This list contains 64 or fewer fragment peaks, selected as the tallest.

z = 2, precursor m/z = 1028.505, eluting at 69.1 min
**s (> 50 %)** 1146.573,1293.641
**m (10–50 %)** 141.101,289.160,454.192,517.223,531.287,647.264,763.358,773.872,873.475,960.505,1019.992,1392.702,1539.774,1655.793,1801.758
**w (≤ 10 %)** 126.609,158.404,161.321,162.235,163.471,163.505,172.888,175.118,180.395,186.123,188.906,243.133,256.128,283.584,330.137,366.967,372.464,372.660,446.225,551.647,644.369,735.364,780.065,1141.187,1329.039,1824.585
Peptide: (+57.02)-KSEDFVFGESSAALLENR
Confidence: about even, 55%
Alternatives: K(+57.02)SEDFVFGESSAALLENR, less likely, 35%
Protein match: Dolichyl-diphosphooligosaccharide--protein glycosyltransferase subunit WBP1 (WBP1, P33767); Protein positions: 168-185; Taxon: Saccharomyces cerevisiae; Neutral mass: 2054.995 Da
Fragment matches (best match):
175.118: y1+
186.123: b1+
243.133: int LE
256.128: b2-NH3+
289.160: y2+
517.223: b4+
531.287: y4+
644.369: y5+
647.264: b5-NH3+
735.364: a6+
763.358: b6+
873.475: y8+
960.505: y9+
1019.992: p-NH3++
1146.573: y11+
1293.641: y12+
1392.702: y13+
1539.774: y14+

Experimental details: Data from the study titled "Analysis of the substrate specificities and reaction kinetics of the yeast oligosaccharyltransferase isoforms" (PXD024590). Origin (species): Saccharomyces cerevisiae. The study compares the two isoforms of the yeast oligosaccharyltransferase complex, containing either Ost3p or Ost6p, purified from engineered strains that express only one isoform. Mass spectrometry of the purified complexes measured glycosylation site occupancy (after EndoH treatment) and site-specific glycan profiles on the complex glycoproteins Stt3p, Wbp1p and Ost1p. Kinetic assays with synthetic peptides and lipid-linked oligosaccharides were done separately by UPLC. Proteolysis: trypsin. The measurements used Q Exactive as the mass spectrometer and HCD for fragmentation.